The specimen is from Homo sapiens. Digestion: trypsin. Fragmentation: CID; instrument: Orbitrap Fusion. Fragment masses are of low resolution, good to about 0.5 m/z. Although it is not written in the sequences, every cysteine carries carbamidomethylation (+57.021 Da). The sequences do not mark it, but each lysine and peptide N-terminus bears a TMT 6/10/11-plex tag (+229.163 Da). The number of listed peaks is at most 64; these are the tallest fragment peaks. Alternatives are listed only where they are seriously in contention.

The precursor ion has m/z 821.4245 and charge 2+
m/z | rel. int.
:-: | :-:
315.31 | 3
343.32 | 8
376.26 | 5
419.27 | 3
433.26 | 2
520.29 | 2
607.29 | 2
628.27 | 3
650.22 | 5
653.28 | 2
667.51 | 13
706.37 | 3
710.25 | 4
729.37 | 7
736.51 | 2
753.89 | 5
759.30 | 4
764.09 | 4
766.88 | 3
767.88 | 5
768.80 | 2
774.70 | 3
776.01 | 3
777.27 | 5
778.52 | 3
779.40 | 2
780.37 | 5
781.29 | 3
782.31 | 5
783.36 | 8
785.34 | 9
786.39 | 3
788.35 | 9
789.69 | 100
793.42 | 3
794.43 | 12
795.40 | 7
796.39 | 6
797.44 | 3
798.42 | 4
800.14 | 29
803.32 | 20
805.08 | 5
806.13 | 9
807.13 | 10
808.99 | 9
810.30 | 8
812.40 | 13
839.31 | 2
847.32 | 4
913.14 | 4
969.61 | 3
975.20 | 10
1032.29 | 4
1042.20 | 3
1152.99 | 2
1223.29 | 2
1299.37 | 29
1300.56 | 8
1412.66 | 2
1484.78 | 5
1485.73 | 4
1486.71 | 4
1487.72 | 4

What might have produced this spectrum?
LPCEMDFSGK (firm, 99%)

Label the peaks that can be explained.
315.31 -> a1; 343.32 -> b1; 376.26 -> y1; 433.26 -> y2; 520.29 -> y3; 667.51 -> y4; 729.37 -> b4; 782.31 -> y5; 812.40 -> precursor-H2O²⁺; 975.20 -> b6; 1299.37 -> y9; 1300.56 -> y9 13C